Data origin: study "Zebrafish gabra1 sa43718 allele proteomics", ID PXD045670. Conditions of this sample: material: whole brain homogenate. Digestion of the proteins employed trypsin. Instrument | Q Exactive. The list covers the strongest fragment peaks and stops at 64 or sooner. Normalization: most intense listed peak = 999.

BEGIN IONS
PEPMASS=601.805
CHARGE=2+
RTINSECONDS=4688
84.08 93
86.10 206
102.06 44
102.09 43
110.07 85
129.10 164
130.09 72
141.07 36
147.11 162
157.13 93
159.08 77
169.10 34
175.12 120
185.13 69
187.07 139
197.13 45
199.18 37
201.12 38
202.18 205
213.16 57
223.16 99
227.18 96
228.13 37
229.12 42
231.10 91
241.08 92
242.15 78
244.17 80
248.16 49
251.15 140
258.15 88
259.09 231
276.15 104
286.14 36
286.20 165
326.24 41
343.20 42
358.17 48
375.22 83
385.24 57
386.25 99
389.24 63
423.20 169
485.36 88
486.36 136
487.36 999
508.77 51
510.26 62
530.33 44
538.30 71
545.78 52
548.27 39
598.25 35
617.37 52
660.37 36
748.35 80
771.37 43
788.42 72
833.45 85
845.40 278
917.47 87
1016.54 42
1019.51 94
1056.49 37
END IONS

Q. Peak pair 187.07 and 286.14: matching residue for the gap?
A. The spacing of 99.07 matches valine (V), whose residue mass is 99.07.

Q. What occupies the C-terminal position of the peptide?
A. K = lysine.

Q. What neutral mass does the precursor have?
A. The neutral mass is 1201.595 Da, from (m/z − 1.00728) × 2.

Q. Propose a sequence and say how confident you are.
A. GEVEQERIDK
Confidence in the match: 99%

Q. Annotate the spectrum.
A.
y1: 147.11
y3: 375.22
y5: 660.37
y6: 788.42
y7: 917.47
y8: 1016.54
y8(2+): 508.77
b2: 187.07
b3: 286.14
b9: 1056.49
y1-18: 129.10
y1-17: 130.09
a2: 159.08
a3: 258.15
imm(K-17): 84.08
imm(L/I): 86.10
imm(E): 102.06

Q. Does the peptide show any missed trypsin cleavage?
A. Number missed: 1, directly after R7.

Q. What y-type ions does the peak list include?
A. y1, y3, y5, y6, y7 and y8.

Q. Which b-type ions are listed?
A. b2, b3 and b9.